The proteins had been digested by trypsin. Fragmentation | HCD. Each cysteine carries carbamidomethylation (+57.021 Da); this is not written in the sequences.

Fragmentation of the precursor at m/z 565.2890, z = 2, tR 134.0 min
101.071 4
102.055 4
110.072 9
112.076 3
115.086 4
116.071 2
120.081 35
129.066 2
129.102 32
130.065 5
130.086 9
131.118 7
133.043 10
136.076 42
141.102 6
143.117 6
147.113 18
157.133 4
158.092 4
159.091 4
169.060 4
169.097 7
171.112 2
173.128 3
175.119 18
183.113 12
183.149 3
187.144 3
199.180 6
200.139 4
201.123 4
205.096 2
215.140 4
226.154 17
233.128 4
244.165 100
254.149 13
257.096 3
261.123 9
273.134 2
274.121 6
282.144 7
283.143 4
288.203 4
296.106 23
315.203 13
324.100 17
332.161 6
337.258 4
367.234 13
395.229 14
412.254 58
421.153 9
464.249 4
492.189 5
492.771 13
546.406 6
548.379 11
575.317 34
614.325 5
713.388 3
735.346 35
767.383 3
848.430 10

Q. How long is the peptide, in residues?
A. 10 residues long.

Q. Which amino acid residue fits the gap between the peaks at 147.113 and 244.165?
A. gap=97.052; residue=proline (P); residue mass=97.053

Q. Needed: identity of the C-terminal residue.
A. Lysine [K].

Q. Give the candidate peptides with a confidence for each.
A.
1. [Gln->pyro-Glu]-QGILCYPAPK [99%]

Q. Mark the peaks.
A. 101.071 imm. Q; 129.102 y1-H2O+; 130.086 y1-NH3+; 133.043 imm. C(cam); 136.076 imm. Y; 141.102 int(PA-CO); 143.117 int(GI-CO); 147.113 y1+; 169.060 b2+; 169.097 int(PA); 171.112 int(GI); 226.154 y2-H2O+; 233.128 int(YP-CO); 244.165 y2+; 254.149 a3+; 261.123 int(YP); 274.121 int(LC); 282.144 b3+; 296.106 int(CY-CO); 315.203 y3+; 324.100 int(CY); 332.161 int(YPA); 367.234 a4+; 395.229 b4+; 412.254 y4+; 421.153 int(CYP); 492.189 int(CYPA); 575.317 y5+; 735.346 y6+; 848.430 y7+

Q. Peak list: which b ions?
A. b2, b3 and b4.

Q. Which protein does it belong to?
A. Methyl-CpG-binding domain protein 1 (MBD1, Q9UIS9), residues 66 to 75.